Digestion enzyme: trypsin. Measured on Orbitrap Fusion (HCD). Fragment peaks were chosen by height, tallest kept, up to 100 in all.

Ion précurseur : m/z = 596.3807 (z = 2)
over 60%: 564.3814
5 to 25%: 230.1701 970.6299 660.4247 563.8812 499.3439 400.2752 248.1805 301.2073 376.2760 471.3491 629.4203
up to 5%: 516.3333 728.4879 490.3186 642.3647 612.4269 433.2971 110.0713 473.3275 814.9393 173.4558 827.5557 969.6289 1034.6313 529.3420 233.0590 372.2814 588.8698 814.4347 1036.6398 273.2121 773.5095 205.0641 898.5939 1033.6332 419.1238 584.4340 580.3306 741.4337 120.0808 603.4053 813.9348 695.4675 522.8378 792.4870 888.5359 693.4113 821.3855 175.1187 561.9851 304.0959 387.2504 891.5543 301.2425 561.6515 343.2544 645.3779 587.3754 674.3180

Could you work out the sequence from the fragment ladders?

The neutral mass of the precursor (m/z 596.3807, 2+) is 1190.747 Da.

The y series is read from the C-terminus and starts from water plus a proton (19.018):
y1 376.2760: +357.2582 = K(+229.16)
y2 433.2971: +57.0211 = G
y3 580.3306: +147.0335 = M(+15.99)
y4 693.4113: +113.0807 = L/I
y5 792.4870: +99.0757 = V
y6 891.5543: +99.0673 = V
From the end of the y ladder to the whole peptide (MH+): 300.20 = A with the terminal +229.16

The b series goes from the N-terminus, and its starting value is a proton (1.007):
b1 301.2073: +300.2000 = A with the terminal +229.16
b2 400.2752: +99.0679 = V
b3 499.3439: +99.0687 = V
b4 612.4269: +113.0830 = L/I
(MH+ - H2O) less the final b ion: 561.32 = a gap, not read here

The peptide that matches is [+229.1629]-AVVLM[+15.9949]GK[+229.1629], with a calculated mass of 1190.746 Da. The mass differences alone cannot distinguish L from I.

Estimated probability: 99%
Fragment matches: y1+ (376.28), y2+ (433.30), y3+ (580.33), y4+ (693.41), y5+ (792.49), y6+ (891.55), b1+ (301.21), b2+ (400.28), b3+ (499.34), b4+ (612.43), y3-CH4SO+ (516.33), y4-CH4SO+ (629.42), y5-CH4SO+ (728.49), y6-CH4SO+ (827.56), b5-CH4SO+ (695.47), a1+ (273.21), a2+ (372.28), a3+ (471.35), a4+ (584.43), prec-CH4SO++ (564.38), prec-H2O++ (587.38), tag ion (230.17)